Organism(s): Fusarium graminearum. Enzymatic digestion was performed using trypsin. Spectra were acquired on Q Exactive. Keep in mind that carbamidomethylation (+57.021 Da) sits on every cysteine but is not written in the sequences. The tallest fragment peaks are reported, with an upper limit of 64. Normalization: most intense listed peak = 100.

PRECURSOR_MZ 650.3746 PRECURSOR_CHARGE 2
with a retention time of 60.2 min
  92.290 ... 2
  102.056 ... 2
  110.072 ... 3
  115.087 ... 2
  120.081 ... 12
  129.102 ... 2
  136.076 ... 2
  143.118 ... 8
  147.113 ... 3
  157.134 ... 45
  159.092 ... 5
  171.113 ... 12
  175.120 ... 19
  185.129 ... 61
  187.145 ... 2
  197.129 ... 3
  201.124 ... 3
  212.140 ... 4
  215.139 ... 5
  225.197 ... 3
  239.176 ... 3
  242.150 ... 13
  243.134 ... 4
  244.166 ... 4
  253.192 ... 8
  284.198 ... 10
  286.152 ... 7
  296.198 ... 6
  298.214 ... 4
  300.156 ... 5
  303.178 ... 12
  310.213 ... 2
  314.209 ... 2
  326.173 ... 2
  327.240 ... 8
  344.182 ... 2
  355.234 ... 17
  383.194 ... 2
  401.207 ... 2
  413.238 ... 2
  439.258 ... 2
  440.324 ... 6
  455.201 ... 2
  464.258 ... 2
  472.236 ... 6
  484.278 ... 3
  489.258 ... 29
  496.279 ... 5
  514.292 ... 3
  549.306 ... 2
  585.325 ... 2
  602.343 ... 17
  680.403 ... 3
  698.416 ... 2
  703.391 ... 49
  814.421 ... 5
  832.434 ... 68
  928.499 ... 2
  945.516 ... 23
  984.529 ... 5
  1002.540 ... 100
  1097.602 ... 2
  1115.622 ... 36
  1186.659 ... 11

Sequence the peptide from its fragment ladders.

The precursor, m/z 650.3746 with charge state 2+, has neutral mass 1298.735 Da.

Reading from the C-terminal end, the y series starts at water plus a proton (19.018):
y1 175.120: +156.102 = R
y2 303.178: +128.058 = Q
y3 489.258: +186.080 = W
y4 602.343: +113.085 = L/I
y5 703.391: +101.048 = T
y6 832.434: +129.043 = E
y7 945.516: +113.082 = L/I
y8 1002.540: +57.024 = G
y9 1115.622: +113.082 = L/I
y10 1186.659: +71.037 = A
Final y -> MH+: 113.08 = L/I

Here is the b series, read from the N-terminus and starting from a proton (1.007):
b2 185.129: +184.122 = a gap that may be A + L/I (this step gives no order)
b3 298.214: +113.085 = L/I
b4 355.234: +57.020 = G
b? 698.416: +343.182 = an unread stretch

Matched to LALGLETLWQR, 1298.735 Da calc. The ladders do not distinguish L from I.

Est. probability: 0.99
Assigned peaks: imm. E = 102.06, LG-CO internal = 143.12, a_2 = 157.13, imm. W = 159.09, LG internal = 171.11, y_1 = 175.12, b_2 = 185.13, TL-CO internal = 187.15, TL-H2O internal = 197.13, TL internal = 215.14, ALG internal = 242.15, LE internal = 243.13, LGL internal = 284.20, y_2-NH3 = 286.15, b_3 = 298.21, GLE internal = 300.16, y_2 = 303.18, LET-H2O internal = 326.17, a_4 = 327.24, LET internal = 344.18, b_4 = 355.23, GLET internal = 401.21, LGLE internal = 413.24, y_7-H2O^2 = 464.26, y_3-NH3 = 472.24, y_3 = 489.26, y_9-H2O^2 = 549.31, y_4 = 602.34, b_7-H2O = 680.40, b_7 = 698.42, y_5 = 703.39, y_6-H2O = 814.42, y_6 = 832.43, y_7-NH3 = 928.50, y_7 = 945.52, y_8-H2O = 984.53, y_8 = 1002.54, y_9 = 1115.62, y_10 = 1186.66